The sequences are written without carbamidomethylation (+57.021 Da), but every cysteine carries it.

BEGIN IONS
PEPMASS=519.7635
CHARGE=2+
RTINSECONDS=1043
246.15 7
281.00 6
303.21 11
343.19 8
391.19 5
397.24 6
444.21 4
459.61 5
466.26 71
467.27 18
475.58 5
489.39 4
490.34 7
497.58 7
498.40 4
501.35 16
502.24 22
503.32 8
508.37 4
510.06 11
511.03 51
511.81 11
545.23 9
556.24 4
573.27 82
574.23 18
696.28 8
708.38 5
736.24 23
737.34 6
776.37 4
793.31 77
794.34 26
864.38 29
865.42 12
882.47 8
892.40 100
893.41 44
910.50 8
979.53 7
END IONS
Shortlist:
- RGETEYGVK (0.99)
PTMs: none; Mass error: -1.7 ppm; Cleavages seen: 7 of 8; From protein: Zinc metalloprotease Rip1 (rip1, P9WHS3); Taxon: Mycobacterium tuberculosis; Precursor neutral mass: 1037.512 Da
Assigned peaks: 246.15 is y2, 303.21 is y3, 343.19 is b3, 397.24 is b7++, 444.21 is b4, 466.26 is y4, 467.27 is y4 iso1, 511.03 is p-H2O++, 545.23 is a5, 556.24 is b5-NH3, 573.27 is b5, 574.23 is b5 iso1, 696.28 is y6, 708.38 is a6, 736.24 is b6, 737.34 is b6 iso1, 776.37 is b7-NH3, 793.31 is b7, 794.34 is b7 iso1, 864.38 is y8-H2O or a8, 882.47 is y8, 892.40 is b8, 893.41 is b8 iso1

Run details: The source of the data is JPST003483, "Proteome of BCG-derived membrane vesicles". This sample is of Mycobacterium tuberculosis variant bovis BCG origin. The sample: strain: BCG; material: membrane vesicles; extract: SDS-PAGE in-gel tryptic digest. Proteins were digested with trypsin. Instrument | LTQ Orbitrap Velos Pro. Fragment masses are of low resolution, good to about 0.5 m/z.